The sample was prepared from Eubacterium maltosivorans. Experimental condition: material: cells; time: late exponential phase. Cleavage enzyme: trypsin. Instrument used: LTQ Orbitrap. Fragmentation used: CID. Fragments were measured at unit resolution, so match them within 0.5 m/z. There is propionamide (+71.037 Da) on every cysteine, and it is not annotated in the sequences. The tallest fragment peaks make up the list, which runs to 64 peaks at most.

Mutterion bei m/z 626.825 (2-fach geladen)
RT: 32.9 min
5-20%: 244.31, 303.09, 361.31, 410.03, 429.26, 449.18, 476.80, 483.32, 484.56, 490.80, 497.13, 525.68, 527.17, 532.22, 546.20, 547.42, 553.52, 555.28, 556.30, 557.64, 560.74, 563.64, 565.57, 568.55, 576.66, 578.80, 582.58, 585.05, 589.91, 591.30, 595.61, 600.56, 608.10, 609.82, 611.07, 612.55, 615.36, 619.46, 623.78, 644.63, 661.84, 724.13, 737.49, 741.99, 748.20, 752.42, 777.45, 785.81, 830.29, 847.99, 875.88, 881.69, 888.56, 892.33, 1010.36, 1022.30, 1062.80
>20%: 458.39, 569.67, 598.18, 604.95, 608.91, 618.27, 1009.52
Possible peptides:
1) DKQEYIDTLK (confidence 99%)
Chemical formula: C55H89N13O20 | Theoretical neutral mass: 1251.6347 Da | Intensity explained: 32% | Bonds covered: 6 of 9 | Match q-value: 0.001 | Protein match: Thioredoxin (trxA, A0A4P9C9C1) | Location: 96-105 | Organism: Eubacterium maltosivorans
Assignments: [(361.31, "y3+"), (752.42, "y6+"), (881.69, "y7+"), (1009.52, "y8+"), (569.67, "y9++"), (244.31, "b2+"), (777.45, "b6+"), (892.33, "b7+"), (458.39, "y4-H2O+"), (483.32, "b4-H2O+"), (618.27, "parent-H2O++"), (1010.36, "y8+ M+1")]